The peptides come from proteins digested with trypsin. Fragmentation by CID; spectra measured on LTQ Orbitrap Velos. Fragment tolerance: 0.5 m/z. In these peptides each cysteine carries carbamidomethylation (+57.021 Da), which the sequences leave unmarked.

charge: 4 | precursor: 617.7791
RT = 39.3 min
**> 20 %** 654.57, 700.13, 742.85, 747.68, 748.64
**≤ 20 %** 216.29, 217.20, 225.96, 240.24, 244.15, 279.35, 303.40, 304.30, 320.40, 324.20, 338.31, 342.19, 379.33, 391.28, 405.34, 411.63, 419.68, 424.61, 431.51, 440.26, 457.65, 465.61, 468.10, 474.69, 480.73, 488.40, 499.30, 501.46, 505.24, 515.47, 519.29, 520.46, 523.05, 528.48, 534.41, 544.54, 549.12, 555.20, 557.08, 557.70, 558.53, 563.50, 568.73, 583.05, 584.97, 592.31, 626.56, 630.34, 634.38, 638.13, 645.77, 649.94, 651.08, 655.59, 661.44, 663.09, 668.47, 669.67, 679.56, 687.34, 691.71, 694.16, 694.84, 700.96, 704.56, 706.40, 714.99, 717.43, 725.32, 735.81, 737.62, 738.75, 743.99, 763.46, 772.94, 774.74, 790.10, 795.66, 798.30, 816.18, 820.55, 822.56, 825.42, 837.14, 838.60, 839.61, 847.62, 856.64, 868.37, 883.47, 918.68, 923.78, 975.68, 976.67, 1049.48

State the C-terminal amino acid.
Residue: arginine (R).

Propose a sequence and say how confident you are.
{"NEKFDFGHWGHCREYTSAAR": "secure, 99%"}

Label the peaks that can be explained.
  216.29 a2
  244.15 b2
  488.40 b8++ or y5-NH3
  505.24 y5
  519.29 b4
  544.54 y13+++
  563.50 y14+++
  634.38 b5
  654.57 y11++
  668.47 y6
  700.13 y17+++
  747.68 y12++

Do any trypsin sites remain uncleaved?
The sequence shows 2: after K3 and R13.

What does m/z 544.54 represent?
It is y13+++ at m/z 544.54: the last 13 residues (HWGHCREYTSAAR), charge 3+.